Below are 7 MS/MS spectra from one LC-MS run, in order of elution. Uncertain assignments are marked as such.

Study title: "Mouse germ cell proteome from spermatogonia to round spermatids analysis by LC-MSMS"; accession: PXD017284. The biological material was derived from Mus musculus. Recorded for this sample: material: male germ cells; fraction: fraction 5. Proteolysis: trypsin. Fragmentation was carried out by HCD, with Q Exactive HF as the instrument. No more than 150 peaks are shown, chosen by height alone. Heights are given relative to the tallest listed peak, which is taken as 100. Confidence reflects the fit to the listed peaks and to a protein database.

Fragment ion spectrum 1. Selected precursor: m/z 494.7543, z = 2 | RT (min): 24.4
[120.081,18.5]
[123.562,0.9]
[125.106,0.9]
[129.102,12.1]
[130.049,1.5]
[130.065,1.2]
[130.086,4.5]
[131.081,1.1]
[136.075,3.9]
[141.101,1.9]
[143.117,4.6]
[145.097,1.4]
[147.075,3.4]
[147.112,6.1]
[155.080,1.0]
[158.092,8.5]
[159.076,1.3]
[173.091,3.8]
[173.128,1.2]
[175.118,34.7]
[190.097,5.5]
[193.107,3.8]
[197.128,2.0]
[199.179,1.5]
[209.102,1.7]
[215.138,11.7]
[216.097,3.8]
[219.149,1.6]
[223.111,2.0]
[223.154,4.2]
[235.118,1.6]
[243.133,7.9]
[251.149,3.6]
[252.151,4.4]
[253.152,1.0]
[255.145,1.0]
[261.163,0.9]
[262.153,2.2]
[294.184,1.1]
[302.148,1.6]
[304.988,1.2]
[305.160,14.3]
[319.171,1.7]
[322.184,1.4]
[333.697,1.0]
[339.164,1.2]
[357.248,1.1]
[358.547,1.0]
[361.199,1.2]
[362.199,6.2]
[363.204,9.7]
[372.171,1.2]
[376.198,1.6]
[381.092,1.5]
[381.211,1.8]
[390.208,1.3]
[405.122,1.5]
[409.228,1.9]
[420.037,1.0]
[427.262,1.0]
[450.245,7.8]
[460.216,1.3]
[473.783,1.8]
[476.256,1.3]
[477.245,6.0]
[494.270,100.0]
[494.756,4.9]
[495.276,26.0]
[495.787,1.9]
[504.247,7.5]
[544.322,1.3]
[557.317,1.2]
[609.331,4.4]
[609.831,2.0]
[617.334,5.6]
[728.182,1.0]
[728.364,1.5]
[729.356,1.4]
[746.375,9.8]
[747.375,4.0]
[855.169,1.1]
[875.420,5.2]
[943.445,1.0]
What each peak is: [(175.118, "y1 +R"), (262.153, "y2 +S"), (376.198, "y3 +N"), (746.375, "y7"), (875.420, "y8 +E"), (243.133, "b2 +LE"), (427.262, "b4 +AL"), (158.092, "y1-NH3"), (728.364, "y7-H2O"), (729.356, "y7-NH3"), (215.138, "a2"), (494.756, "parent++"), (747.375, "y7 isotope")]
Hits:
1. LEALDANSR	65%
2. other	35%

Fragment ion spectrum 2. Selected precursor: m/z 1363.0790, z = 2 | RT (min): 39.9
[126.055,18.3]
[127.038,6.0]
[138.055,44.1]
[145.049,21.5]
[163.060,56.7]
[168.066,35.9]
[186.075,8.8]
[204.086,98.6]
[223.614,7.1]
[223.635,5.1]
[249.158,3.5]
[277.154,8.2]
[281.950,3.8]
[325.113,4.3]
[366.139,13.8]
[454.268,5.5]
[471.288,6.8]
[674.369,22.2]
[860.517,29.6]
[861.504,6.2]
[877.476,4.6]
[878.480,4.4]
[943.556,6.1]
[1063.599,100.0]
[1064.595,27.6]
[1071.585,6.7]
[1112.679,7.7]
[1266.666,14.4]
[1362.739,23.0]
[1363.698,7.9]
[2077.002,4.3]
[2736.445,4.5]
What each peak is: no assignments
Hits: no peptide assigned

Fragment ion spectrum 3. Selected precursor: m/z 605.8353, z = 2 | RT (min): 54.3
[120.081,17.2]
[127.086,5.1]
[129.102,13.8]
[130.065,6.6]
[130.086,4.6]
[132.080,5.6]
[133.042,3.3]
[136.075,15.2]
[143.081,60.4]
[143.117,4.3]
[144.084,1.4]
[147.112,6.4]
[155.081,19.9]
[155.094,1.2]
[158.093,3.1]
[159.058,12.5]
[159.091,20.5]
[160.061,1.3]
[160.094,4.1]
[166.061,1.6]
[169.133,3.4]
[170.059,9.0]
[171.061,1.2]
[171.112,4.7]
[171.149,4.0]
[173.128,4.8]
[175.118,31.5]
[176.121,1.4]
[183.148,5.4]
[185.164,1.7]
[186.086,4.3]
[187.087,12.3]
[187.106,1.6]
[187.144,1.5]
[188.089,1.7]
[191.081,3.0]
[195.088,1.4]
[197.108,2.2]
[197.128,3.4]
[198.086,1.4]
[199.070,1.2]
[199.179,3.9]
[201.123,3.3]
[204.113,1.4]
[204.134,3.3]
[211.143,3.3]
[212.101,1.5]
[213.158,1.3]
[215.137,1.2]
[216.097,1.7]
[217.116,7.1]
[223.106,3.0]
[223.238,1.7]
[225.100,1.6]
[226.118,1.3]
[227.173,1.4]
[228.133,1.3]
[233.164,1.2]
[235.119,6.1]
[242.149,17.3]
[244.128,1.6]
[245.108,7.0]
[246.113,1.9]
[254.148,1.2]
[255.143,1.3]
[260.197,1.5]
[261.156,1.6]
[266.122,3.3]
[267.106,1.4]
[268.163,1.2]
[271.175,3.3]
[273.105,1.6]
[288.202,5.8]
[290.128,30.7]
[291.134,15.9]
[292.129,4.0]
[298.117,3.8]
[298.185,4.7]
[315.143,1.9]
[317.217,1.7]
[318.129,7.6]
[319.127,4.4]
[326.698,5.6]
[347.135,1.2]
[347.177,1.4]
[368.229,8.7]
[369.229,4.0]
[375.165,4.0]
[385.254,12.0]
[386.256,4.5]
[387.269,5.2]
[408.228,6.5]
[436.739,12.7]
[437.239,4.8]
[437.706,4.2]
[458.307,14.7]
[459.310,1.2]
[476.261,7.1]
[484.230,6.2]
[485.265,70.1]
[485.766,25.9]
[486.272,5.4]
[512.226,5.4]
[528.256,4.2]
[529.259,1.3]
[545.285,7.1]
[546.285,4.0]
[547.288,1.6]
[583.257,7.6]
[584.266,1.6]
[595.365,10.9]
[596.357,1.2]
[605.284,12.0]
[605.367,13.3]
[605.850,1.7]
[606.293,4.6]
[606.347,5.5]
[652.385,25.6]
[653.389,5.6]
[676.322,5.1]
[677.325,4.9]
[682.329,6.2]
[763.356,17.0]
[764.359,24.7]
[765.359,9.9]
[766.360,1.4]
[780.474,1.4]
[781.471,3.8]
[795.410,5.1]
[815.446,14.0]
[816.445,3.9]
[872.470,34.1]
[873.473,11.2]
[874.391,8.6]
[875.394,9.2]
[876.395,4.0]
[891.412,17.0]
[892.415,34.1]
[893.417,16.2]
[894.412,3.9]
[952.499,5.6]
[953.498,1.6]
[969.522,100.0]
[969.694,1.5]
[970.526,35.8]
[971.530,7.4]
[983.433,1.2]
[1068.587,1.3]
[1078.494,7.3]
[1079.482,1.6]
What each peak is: no assignments
Hits: unknown
A peptide near this m/z would explain some peaks: MWQSMC(cam)PLR, charge 2, m/z 604.77; its peaks: y1 175.118, y2 288.202, b2 318.129, y3 385.254, y4 545.285, y5 676.322, y6 763.356, y7 891.412

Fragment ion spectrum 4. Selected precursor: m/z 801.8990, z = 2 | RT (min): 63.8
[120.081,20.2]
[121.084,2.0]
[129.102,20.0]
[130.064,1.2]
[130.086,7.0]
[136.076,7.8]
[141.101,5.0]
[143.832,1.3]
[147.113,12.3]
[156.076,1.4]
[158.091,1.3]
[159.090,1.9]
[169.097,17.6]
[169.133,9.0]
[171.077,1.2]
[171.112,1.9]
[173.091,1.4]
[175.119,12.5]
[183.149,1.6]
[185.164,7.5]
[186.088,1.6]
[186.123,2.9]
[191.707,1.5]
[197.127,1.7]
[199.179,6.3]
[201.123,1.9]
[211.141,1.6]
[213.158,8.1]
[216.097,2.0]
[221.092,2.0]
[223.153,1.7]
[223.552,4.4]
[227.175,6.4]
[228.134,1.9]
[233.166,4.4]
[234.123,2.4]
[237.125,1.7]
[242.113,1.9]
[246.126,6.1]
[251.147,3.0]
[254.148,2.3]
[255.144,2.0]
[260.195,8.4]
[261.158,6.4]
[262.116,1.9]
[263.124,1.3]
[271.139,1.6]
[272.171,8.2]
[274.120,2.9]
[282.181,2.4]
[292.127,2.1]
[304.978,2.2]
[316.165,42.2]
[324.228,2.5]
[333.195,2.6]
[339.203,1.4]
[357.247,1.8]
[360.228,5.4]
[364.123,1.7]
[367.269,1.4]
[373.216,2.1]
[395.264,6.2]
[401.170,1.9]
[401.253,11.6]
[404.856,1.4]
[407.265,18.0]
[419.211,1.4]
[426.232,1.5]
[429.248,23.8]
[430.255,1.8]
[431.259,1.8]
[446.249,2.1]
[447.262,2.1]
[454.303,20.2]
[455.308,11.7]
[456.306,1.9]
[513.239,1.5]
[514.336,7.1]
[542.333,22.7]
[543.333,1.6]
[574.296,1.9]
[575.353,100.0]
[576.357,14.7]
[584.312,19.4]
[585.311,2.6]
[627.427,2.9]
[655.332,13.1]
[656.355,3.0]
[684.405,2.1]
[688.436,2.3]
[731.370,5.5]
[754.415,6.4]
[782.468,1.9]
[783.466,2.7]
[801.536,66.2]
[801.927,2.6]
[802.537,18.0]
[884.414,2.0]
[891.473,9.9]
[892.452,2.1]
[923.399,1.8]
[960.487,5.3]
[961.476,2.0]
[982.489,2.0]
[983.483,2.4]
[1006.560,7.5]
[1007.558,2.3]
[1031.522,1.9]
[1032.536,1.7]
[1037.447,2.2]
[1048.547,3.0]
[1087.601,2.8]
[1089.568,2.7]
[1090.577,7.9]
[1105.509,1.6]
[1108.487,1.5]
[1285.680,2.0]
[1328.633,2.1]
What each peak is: no assignments
Hits: no reliable match

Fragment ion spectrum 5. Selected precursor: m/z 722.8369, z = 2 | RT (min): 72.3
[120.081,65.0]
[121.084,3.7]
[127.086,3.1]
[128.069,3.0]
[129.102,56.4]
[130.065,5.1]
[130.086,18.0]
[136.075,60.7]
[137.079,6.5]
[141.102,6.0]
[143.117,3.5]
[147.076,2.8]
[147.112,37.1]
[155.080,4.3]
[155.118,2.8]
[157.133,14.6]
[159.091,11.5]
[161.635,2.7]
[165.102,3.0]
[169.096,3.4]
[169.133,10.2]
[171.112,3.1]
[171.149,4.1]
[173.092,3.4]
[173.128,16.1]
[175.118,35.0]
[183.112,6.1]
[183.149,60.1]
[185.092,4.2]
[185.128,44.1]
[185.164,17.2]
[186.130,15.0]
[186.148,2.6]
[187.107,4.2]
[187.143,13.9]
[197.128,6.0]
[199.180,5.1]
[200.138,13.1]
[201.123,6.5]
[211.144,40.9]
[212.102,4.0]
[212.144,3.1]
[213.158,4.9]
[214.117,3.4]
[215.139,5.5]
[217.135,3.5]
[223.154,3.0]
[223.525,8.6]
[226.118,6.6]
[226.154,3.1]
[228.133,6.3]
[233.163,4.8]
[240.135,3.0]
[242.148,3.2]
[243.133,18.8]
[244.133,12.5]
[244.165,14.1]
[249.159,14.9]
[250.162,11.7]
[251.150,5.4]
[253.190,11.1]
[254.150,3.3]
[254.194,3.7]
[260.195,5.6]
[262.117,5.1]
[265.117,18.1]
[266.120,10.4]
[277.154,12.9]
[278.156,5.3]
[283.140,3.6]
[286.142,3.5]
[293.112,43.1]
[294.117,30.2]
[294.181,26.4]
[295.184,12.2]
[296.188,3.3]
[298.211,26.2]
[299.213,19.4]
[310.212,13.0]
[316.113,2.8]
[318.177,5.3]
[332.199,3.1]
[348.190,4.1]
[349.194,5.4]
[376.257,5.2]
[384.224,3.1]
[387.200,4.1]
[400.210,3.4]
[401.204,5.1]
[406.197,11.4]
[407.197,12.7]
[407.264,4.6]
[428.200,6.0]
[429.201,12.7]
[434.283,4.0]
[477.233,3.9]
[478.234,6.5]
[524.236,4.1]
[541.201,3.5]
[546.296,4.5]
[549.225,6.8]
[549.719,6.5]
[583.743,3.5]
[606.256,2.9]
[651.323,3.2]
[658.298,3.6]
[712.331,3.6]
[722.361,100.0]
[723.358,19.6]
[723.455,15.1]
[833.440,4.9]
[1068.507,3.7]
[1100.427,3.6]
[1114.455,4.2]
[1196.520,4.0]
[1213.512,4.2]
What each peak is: no assignments
Hits: no reliable match

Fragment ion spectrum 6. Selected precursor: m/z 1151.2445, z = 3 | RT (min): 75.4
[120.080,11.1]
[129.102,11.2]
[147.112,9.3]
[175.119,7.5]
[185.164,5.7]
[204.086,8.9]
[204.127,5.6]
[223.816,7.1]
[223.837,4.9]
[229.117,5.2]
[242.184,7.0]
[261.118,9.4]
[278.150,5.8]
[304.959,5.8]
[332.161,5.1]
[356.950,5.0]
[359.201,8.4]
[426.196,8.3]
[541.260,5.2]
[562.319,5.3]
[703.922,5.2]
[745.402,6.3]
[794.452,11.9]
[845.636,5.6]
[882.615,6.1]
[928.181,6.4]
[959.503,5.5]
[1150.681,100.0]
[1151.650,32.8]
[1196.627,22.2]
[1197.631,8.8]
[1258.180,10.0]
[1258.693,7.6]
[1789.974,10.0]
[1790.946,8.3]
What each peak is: no assignments
Hits: not identified

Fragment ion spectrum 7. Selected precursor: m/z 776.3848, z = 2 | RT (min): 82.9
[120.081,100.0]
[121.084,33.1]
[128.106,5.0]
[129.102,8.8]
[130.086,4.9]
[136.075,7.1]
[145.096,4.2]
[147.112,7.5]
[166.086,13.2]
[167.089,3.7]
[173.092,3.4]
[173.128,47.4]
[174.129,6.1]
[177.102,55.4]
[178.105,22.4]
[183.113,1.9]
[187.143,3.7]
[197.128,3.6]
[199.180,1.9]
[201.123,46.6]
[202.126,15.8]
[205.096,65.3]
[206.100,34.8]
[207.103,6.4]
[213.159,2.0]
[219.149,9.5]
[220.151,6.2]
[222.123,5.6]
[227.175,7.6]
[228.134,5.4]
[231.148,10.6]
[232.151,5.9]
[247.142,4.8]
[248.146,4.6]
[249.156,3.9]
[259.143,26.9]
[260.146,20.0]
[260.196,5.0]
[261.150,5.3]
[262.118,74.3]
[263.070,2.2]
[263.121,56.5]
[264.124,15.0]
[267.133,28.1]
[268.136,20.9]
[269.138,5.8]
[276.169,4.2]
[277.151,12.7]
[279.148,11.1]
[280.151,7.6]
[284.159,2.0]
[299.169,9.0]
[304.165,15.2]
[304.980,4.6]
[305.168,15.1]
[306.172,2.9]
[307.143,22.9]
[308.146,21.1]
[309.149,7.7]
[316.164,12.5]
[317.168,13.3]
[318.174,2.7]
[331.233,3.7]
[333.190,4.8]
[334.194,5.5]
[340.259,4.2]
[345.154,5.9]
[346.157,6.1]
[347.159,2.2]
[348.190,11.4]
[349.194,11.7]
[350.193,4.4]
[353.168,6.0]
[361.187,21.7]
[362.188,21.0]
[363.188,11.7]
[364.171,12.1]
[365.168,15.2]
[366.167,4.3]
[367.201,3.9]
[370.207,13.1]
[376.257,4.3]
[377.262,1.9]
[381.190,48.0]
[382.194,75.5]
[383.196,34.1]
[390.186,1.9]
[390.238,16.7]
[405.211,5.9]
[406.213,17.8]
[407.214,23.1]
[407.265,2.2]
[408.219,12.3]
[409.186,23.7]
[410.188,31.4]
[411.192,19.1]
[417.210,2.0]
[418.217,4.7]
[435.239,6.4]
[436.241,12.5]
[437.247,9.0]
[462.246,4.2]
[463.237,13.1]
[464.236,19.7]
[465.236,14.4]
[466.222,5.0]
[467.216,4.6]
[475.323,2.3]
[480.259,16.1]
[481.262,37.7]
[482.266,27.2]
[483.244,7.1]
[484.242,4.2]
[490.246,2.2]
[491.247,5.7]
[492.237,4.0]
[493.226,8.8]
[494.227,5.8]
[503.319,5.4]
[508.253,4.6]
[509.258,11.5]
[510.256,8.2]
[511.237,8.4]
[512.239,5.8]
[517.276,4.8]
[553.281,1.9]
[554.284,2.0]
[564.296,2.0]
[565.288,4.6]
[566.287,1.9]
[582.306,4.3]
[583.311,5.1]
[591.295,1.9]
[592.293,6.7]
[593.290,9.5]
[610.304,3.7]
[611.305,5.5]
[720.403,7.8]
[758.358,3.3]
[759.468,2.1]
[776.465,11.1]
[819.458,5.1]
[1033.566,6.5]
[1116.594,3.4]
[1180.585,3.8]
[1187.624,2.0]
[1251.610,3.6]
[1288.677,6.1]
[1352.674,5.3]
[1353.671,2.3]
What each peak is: no assignments
Hits: not identified